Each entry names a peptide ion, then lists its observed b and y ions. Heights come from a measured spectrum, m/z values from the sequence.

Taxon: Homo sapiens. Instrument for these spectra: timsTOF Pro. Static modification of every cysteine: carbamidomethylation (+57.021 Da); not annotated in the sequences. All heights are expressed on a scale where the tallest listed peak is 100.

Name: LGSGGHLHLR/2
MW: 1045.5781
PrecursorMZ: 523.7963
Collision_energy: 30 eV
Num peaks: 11
288.203 32 y2
425.262 89 y3
509.247 53 b6
538.346 100 y4
622.331 42 b7
675.405 17 y5
732.426 60 y6
759.390 55 b8
789.448 58 y7
876.480 46 y8
933.501 49 y9

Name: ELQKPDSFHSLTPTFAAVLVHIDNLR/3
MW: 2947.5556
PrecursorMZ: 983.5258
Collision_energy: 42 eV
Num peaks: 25
371.193 28 b3
402.246 39 y3
517.273 68 y4
539.822 43 y9²⁺
541.767 81 b9²⁺
585.283 62 b10²⁺
692.349 41 b12²⁺
711.367 11 b6
767.416 38 y6
783.444 51 y14²⁺
866.484 32 y7
900.452 54 b16²⁺
934.025 62 y17²⁺
935.970 35 b17²⁺
979.568 66 y8
985.505 92 b18²⁺
1042.047 100 b19²⁺
1078.637 24 y9
1149.674 28 y10
1160.110 30 b21²⁺
1216.652 81 b22²⁺
1225.645 61 y22²⁺
1282.643 24 b11
1383.690 63 b12
1565.880 95 y14

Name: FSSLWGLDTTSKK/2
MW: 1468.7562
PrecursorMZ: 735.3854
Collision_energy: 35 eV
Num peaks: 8
322.140 43 b3
435.224 68 b4
679.362 38 y6
792.446 38 y7
906.436 34 b8
1035.547 68 y9
1148.631 100 y10
1322.695 41 y12

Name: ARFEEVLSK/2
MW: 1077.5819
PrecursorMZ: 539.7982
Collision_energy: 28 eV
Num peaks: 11
234.145 51 y2
347.229 10 y3
446.297 49 y4
504.257 79 b4
575.340 10 y5
633.299 100 b5
704.383 24 y6
732.367 92 b6
845.452 91 b7
851.451 41 y7
932.484 9 b8

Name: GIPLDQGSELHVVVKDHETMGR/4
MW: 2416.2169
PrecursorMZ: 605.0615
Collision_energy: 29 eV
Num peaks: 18
464.229 89 y4
487.230 13 y8²⁺
536.764 76 y9²⁺
574.291 65 b11²⁺
586.298 29 y10²⁺
593.271 49 y5
635.832 76 y11²⁺
704.362 33 y12²⁺
730.330 63 y6
825.425 52 y14²⁺
868.941 88 y15²⁺
897.431 28 b9
897.452 100 y16²⁺
973.452 12 y8
977.505 35 b18²⁺
1018.995 41 y18²⁺
1072.520 37 y9
1171.589 16 y10

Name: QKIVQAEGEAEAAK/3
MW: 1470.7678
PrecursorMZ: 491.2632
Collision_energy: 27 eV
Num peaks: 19
218.150 60 y2
289.187 100 y3
370.245 13 b3
418.230 50 y4
427.740 85 b8²⁺
469.313 66 b4
489.267 40 y5
492.261 24 b9²⁺
597.372 19 b5
618.309 40 y6
663.338 29 b13²⁺
668.409 50 b6
672.362 34 y13²⁺
675.331 64 y7
797.452 17 b7
804.373 37 y8
854.473 22 b8
875.411 32 y9
1003.469 19 y10

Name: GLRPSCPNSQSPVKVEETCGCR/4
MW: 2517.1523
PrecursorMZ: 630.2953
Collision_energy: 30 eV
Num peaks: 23
327.214 20 b3
336.168 100 b6²⁺
384.695 62 b7²⁺
392.171 21 y3
485.232 52 b9²⁺
511.299 39 b5
552.202 8 y4
592.777 44 b11²⁺
653.249 46 y5
667.813 63 y11²⁺
671.329 91 b6
711.329 53 y12²⁺
775.359 78 y13²⁺
782.292 9 y6
818.875 48 y14²⁺
882.425 19 b8
911.335 22 y7
969.457 30 b9
1010.403 62 y8
1138.498 30 y9
1184.548 23 b11
1237.566 29 y10
1421.651 22 y12

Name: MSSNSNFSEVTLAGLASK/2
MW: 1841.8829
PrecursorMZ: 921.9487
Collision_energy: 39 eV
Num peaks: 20
305.182 100 y3
418.266 12 y4
420.155 30 b4
475.287 85 y5
507.187 90 b5
546.325 84 y6
621.230 23 b6
659.409 28 y7
760.456 48 y8
768.298 55 b7
859.525 47 y9
984.373 13 b9
988.567 74 y10
1075.599 47 y11
1222.668 42 y12
1336.711 12 y13
1368.610 27 b13
1423.743 26 y14
1537.786 31 y15
1538.716 13 b15